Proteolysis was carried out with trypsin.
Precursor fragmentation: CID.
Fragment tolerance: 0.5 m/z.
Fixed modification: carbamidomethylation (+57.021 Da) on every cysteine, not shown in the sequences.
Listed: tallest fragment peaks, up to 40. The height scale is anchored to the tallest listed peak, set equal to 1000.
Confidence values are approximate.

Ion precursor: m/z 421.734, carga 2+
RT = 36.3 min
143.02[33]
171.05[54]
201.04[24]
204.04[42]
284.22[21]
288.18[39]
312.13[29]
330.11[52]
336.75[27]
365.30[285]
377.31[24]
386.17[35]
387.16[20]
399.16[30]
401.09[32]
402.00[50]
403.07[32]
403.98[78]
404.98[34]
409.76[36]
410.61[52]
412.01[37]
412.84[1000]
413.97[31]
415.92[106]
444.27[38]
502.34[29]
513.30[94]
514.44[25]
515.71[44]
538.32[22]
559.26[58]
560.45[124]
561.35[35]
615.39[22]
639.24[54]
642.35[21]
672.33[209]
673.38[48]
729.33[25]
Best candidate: [Acetyl]-ASEPVIGK 50% / [Acetyl]-ASEPVLGK 50%
I/L variants: identical fragment masses.
Fragment assignments (top candidate): precursor-H2O++ = 412.84, y7++ = 365.30, y5 = 513.30, b6 = 639.24, b3 = 330.11, y2 = 204.04, b3-H2O = 312.13, y5 isotope = 514.44, y7 = 729.33, b2 = 201.04, y6 = 642.35